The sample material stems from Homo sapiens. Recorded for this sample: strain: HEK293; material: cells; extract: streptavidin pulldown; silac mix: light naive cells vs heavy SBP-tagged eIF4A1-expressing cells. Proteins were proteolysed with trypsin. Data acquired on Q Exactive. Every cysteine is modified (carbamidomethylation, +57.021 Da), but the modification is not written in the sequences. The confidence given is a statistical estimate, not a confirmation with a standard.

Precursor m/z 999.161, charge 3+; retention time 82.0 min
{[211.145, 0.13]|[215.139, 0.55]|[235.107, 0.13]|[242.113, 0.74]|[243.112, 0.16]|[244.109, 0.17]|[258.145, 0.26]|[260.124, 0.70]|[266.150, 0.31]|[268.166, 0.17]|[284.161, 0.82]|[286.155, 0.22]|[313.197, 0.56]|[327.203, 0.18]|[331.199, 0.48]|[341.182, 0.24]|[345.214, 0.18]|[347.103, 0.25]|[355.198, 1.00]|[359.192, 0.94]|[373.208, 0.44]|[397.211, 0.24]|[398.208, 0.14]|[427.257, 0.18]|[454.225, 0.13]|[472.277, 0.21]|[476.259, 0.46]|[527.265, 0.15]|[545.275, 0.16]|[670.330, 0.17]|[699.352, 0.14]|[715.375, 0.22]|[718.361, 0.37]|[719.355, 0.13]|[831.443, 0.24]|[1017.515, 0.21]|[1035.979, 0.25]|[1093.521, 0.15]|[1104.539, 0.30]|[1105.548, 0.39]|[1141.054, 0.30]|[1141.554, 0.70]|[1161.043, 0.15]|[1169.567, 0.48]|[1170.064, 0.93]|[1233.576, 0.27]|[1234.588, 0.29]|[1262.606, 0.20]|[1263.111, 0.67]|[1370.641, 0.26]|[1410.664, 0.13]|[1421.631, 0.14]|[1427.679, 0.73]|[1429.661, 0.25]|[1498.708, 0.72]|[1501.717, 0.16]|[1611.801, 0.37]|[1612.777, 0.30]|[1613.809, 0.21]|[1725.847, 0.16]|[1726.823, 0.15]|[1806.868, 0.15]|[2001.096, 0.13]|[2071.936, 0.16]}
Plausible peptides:
- ITSAVWGPLGECIIAGHESGELNQYSAK[Label:13C(6)15N(2)] - confident, 99%
Modified residues: a heavy SILAC label on K28; Elemental formula: C125[13C]6H203N33[15N]2O43S; Calculated mass: 2994.4637 Da; Explained intensity: 74%; Cleavages seen: 17 of 27; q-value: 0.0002; Protein's organism: Homo sapiens; Measured neutral mass: 2994.461 Da
Annotation: 211.15: PL internal | 215.14: b2 | 242.11: TSA-H2O internal | 244.11: WG internal | 258.15: SAV internal | 260.12: TSA internal | 268.17: GPL internal | 284.16: b3-H2O | 286.16: VW internal | 313.20: y3 | 345.21: a4 | 347.10: GEC internal | 355.20: b4-H2O | 359.19: TSAV internal | 373.21: b4 | 397.21: PLGE internal | 472.28: b5 | 476.26: y4 | 715.38: b7 | 718.36: y6 | 831.44: y7 | 1017.52: y9 | 1035.98: y19^2 | 1104.54: y10 | 1105.55: y10 isotope | 1141.05: y21^2 | 1141.55: y21^2 isotope | 1161.04: y22-NH3^2 | 1169.57: y22^2 | 1170.06: y22^2 isotope | 1233.58: y11 | 1234.59: y11 isotope | 1262.61: y23^2 | 1370.64: y12 | 1427.68: y13 | 1498.71: y14 | 1611.80: y15